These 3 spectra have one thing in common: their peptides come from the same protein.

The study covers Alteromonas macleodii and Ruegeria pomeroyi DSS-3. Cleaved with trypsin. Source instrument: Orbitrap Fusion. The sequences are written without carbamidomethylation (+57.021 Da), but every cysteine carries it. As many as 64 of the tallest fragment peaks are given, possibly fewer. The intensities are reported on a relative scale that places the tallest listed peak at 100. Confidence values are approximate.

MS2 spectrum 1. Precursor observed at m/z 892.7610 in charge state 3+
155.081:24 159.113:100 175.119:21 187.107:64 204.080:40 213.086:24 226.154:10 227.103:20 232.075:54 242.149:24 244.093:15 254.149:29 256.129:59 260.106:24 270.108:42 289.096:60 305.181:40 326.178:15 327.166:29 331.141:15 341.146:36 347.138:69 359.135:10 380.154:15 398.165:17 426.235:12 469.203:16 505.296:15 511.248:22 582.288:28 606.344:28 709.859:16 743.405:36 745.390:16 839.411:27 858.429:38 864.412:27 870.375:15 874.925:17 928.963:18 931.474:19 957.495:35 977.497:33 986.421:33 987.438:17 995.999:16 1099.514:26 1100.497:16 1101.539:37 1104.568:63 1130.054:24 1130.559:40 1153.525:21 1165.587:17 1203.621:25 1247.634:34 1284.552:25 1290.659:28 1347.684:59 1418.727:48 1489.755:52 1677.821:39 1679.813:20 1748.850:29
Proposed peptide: SVCAGPDGALAGMAAGSVFVDHTTVSAK [99%]
Peak assignments: 159.113 a2; 347.138 b3; 187.107 b2; 1104.568 y10; 289.096 internal CAG; 1347.684 y13; 232.075 internal CA; 1489.755 y15; 1418.727 y14; 270.108 internal GPD; 204.080 internal CA-CO; 305.181 y3; 1130.559 y24²⁺ 13C; 1677.821 y17; 858.429 y8; 1101.539 y23²⁺; 743.405 y7; 341.146 internal AGPD; 957.495 y9; 1748.850 y18; 606.344 y6; 1290.659 y12; 839.411 y17²⁺; 1203.621 y11; 213.086 internal PD; 1130.054 y24²⁺; 260.106 internal VC; 242.149 internal GAL; 155.081 internal GP; 931.474 y19²⁺; 874.925 y18²⁺; 1165.587 y25²⁺; 709.859 y14²⁺; 745.390 y15²⁺; 505.296 y5; 244.093 internal DGA; 331.141 internal VCA

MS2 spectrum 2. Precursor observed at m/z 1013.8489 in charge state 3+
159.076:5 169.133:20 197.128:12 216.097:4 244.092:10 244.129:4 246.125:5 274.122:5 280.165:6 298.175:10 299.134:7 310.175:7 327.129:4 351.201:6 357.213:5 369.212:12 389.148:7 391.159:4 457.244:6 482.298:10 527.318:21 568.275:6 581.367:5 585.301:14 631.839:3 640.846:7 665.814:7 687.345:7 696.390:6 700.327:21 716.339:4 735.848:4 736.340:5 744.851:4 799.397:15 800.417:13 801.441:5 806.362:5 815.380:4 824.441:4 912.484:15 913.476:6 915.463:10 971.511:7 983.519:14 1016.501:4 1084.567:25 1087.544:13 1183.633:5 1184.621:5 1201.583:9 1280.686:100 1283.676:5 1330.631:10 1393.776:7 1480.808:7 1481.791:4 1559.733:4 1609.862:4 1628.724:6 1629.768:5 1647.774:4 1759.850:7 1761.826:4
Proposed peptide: KDLGICLDTANETGASLPVTALVDQFYK [99%]
Peak assignments: 1280.686 y11; 1084.567 y9; 700.327 y5; 527.318 b5; 169.133 internal PV-CO; 799.397 y6; 912.484 y7; 585.301 y4; 983.519 y8; 1087.544 b10; 197.128 internal PV; 369.212 internal ASLP; 482.298 internal PVTAL; 915.463 b8; 244.092 internal NE; 1330.631 b12; 298.175 internal SLP; 1201.583 b11; 310.175 y2; 389.148 internal CLD; 1480.808 y13; 1393.776 y12; 640.846 y11²⁺; 1759.850 b17; 687.345 b6; 665.814 b12²⁺; 568.275 y4-NH3; 457.244 y3; 280.165 internal SLP-H2O; 274.122 internal IC; 581.367 internal PVTALV; 357.213 b3; 1183.633 y10; 159.076 internal TG; 736.340 b14-NH3²⁺; 246.125 internal IC-CO; 244.129 b2; 815.380 b16-NH3²⁺; 1559.733 b15; 735.848 b14-H2O²⁺; 1016.501 b9; 716.339 b13²⁺; 391.159 internal DQF; 216.097 internal GAS; 744.851 b14²⁺; 631.839 y11-H2O²⁺

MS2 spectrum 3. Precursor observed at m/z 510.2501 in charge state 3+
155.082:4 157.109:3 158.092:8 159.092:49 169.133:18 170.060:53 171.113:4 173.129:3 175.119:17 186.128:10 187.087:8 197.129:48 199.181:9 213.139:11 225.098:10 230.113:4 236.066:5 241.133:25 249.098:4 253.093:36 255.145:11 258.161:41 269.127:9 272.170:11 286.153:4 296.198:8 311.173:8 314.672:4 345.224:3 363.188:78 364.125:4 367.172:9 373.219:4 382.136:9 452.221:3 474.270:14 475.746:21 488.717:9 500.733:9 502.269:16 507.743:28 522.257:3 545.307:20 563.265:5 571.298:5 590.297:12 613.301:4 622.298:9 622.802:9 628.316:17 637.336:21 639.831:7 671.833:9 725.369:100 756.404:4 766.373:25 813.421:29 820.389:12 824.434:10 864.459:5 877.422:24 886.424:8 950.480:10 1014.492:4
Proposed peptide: WVTQHGGAM[Oxidation]ATTPR [99%]
Peak assignments: 159.092 Imm-W; 258.161 a2; 813.421 y9-CH4SO; 507.743 y10²⁺; 766.373 b7; 877.422 y9; 475.746 y10-CH4SO²⁺; 545.307 y5; 175.119 y1; 474.270 y4; 820.389 y8; 590.297 y12-CH4SO²⁺; 272.170 y2; 255.145 y2-NH3; 950.480 y10-CH4SO; 367.172 internal TQH; 671.833 y13²⁺; 622.802 y12²⁺ 13C; 622.298 y12²⁺; 158.092 y1-NH3; 639.831 y13-CH4SO²⁺; 563.265 y11-NH3²⁺; 1014.492 y10; 373.219 y3; 756.404 y8-CH4SO; 286.153 b2; 613.301 y12-H2O²⁺; 157.109 y1-H2O
Probably co-isolated: VPVPGPQNGR, 2+, precursor 510.78. Ions: 197.129 b2; 296.198 b3; 571.298 y5; 628.316 y6; 725.369 y7; 824.434 y8

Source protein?
6-phosphogluconate dehydrogenase domain protein (SPO0792, Q5LVB0, Ruegeria pomeroyi).

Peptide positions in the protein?
WVTQHGGAMATTPR (40-53), SVCAGPDGALAGMAAGSVFVDHTTVSAK (74-101), KDLGICLDTANETGASLPVTALVDQFYK (240-267).

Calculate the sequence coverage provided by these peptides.
24% (70 of 290 residues).